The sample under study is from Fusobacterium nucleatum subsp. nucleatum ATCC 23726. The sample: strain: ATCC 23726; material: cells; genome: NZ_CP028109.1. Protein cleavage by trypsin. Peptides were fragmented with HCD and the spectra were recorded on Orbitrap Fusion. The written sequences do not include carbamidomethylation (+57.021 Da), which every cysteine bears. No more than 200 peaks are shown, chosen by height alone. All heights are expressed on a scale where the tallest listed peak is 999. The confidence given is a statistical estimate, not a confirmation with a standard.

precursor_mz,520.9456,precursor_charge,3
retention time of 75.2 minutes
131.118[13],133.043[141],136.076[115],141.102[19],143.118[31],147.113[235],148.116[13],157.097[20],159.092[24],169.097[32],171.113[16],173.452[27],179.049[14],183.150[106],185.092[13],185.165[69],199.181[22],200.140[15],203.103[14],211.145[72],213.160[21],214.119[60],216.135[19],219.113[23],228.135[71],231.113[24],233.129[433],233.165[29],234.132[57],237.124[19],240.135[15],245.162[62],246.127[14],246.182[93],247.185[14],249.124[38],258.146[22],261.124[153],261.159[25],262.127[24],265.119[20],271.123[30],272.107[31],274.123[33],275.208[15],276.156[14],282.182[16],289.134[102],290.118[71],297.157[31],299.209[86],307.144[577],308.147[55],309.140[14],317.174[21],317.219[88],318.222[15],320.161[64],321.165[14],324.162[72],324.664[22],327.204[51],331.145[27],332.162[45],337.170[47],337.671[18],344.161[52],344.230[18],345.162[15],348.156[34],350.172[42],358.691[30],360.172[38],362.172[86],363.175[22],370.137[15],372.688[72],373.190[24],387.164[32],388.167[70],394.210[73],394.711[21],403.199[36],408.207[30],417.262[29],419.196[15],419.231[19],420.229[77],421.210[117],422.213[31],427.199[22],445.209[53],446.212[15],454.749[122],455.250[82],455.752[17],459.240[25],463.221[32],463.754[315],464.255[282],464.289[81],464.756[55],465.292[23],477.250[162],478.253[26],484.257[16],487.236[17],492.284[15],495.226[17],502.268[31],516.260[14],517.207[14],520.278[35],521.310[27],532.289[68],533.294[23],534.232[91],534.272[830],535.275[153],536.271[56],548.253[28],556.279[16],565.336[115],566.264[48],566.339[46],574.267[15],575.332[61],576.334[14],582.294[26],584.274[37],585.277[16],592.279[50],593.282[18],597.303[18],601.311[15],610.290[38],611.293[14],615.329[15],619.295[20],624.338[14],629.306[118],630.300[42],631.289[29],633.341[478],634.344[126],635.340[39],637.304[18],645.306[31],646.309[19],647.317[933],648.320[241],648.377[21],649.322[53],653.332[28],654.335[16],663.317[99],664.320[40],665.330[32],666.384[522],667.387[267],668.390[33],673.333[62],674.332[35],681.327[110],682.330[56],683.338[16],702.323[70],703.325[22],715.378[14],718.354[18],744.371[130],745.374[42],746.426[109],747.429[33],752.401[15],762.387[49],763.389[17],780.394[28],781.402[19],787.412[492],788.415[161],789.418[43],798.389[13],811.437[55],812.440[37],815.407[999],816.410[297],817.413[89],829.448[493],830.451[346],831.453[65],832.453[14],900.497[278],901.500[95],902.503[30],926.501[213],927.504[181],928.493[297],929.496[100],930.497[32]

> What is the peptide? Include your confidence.
1. LFRDDPAIVGGLCK: 99%

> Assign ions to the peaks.
  815.407 b(7)
  647.317 b(5)
  534.272 y(5)
  307.144 y(2)
  787.412 a(7)
  633.341 y(6)
  816.410 b(7) isotope
  928.493 b(8)
  900.497 a(8)
  648.320 b(5) isotope
  147.113 y(1)
  477.250 y(4)
  788.415 a(7) isotope
  535.275 y(5) isotope
  133.043 C(cam) immonium
  744.371 b(6)
  634.344 y(6) isotope
  629.306 b(5)-H2O
  746.426 y(7)
  289.134 y(2)-H2O
  929.496 b(8) isotope
  901.500 a(8) isotope
  534.232 int. FRDD
  817.413 b(7) 2nd isotope
  420.229 y(3)
  324.162 b(5)++
  372.688 b(6)++
  228.135 int. GGL
  290.118 y(2)-NH3
  388.167 int. GGLC
  185.165 int. IV-CO
  532.289 b(4)
  214.119 int. VGG
  308.147 y(2) isotope
  649.322 b(5) 2nd isotope
  327.204 int. IVGG
  789.418 a(7) 2nd isotope
  745.374 b(6) isotope
  403.199 y(3)-NH3
  274.123 int. LC
  747.429 y(7) isotope
  387.164 int. RDD
  169.097 int. PA
  930.497 b(8) 2nd isotope
  143.118 int. GL-CO
  902.503 a(8) 2nd isotope
  408.207 b(7)++
  233.165 a(2)
  417.262 b(3)
  331.145 int. GLC
  478.253 y(4) isotope
  459.240 y(4)-H2O
  261.159 b(2)
  373.190 b(6)++ isotope
  533.294 b(4) isotope
  324.664 b(5)++ isotope
  317.174 y(6)++
  213.160 int. IV
  157.097 int. VG
  141.102 int. PA-CO
  282.182 int. PAI
  171.113 int. GL
  246.127 int. LC-CO
  148.116 y(1) isotope
Probably mixed in: IPYTTFAVK (2+, m/z 520.30): b(2) 211.145, y(2) 246.182, y(3) 317.219, y(4) 464.289, y(5) 565.336, y(6) 666.384, y(7) 829.448, y(8) 926.501